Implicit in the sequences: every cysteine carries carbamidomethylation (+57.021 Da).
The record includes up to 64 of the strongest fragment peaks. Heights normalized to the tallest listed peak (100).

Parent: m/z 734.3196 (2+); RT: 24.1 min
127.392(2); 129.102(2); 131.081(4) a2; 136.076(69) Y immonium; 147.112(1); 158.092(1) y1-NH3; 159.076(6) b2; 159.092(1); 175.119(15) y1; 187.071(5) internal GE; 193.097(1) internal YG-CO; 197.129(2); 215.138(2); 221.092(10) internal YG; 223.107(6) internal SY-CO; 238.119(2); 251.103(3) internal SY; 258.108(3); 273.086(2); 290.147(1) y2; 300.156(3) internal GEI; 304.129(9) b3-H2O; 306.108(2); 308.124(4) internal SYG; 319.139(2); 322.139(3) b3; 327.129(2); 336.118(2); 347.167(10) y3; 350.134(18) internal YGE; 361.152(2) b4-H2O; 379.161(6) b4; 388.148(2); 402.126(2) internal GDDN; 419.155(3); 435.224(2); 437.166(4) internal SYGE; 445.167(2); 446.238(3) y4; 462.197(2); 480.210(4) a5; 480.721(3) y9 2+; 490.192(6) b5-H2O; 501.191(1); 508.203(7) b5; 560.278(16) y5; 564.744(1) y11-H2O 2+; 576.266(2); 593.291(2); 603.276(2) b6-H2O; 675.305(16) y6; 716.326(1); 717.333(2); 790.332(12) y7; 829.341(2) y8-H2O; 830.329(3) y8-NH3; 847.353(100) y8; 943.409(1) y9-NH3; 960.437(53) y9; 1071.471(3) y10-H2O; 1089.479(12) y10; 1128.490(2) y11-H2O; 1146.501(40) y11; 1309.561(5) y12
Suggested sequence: ASYGEIGDDNVGDR, very strong, 99%
Modified residues: none
Precursor mass error: -1.9 ppm
Intensity explained: 92%
Bonds covered: 12 of 13
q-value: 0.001

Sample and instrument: Digestion protease: trypsin. Measured on Q Exactive HF (HCD).